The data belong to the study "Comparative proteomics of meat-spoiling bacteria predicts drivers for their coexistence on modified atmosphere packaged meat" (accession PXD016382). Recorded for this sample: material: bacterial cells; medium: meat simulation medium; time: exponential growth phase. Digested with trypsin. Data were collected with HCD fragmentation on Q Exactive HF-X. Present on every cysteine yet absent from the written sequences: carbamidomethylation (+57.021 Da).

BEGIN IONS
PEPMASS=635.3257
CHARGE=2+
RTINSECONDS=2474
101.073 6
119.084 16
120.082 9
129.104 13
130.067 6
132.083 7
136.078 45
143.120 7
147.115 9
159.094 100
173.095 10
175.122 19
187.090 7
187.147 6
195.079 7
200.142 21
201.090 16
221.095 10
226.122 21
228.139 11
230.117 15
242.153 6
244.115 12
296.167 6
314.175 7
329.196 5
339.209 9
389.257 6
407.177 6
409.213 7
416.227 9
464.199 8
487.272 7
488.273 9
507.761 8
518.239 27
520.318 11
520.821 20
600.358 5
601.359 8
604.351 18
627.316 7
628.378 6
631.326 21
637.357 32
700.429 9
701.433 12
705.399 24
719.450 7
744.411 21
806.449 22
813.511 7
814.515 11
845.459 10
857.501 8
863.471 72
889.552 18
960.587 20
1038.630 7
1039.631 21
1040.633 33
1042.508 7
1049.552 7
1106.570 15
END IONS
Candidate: YGWGTTSQTLR (prob. 0.99)
Modified residues: none
Elemental formula: C56H84N16O18
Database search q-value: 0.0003
Protein's organism: Brochothrix thermosphacta
Precursor neutral mass: 1268.637 Da
Order taken from the database: S7-Q8, T9-L10
Peak assignments:
y1 175.122
y3 389.257
y5 604.351
y6 705.399
y7 806.449
y8 863.471
y9 1049.552
y10 1106.570
b2 221.095
b3 407.177
b4 464.199
y8-H2O 845.459
imm. Q 101.073
imm. Y 136.078
imm. W 159.094